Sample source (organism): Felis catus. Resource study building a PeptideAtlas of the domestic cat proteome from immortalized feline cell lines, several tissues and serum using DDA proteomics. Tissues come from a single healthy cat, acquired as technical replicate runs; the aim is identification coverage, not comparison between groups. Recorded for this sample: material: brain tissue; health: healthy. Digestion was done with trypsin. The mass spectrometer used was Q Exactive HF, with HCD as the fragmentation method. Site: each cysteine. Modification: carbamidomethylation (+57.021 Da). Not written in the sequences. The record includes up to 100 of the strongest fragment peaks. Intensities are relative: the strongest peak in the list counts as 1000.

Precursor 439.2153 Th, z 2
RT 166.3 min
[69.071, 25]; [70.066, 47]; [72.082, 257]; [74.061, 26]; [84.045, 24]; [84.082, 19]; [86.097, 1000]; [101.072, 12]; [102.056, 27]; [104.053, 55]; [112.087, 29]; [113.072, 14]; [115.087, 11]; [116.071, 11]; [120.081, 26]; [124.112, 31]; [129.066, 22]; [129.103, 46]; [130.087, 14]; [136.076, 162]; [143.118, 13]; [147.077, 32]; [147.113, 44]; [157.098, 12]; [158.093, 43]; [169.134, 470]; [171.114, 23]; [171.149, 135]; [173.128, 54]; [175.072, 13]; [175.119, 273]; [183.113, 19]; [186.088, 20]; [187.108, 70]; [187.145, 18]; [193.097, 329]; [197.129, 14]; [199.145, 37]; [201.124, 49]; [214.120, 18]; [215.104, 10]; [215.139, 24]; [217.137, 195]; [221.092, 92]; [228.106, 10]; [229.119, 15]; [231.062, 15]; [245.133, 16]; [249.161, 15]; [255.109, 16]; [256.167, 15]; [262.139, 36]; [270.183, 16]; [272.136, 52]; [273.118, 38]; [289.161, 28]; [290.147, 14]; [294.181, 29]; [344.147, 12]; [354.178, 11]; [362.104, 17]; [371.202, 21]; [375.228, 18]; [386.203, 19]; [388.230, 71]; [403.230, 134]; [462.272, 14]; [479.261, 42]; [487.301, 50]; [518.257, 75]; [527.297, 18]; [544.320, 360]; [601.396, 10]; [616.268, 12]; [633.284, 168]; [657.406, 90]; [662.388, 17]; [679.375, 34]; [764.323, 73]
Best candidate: IMDDLDR
Confidence: 0.70
Other contenders: LMDDLDR (0.20)
The I/L forms fit the peaks equally well.
Annotation, assuming the first:
mz,ion
86.097,Imm-L/I
104.053,Imm-M
112.087,Imm-R-NH3
158.093,y(1)-NH3
175.119,y(1)
217.137,a(2)
245.133,b(2)
272.136,y(2)-H2O
273.118,y(2)-NH3
290.147,y(2)
344.147,DDL internal
362.104,MDD internal
386.203,y(3)-NH3
403.230,y(3)
518.257,y(4)
633.284,y(5)
764.323,y(6)
Apparently also in the isolation window: GYIGVVNR, charge 2, m/z 439.25; its peaks: b(2) 221.092, y(2) 289.161, y(3) 388.230, y(4) 487.301, y(5) 544.320, y(6) 657.406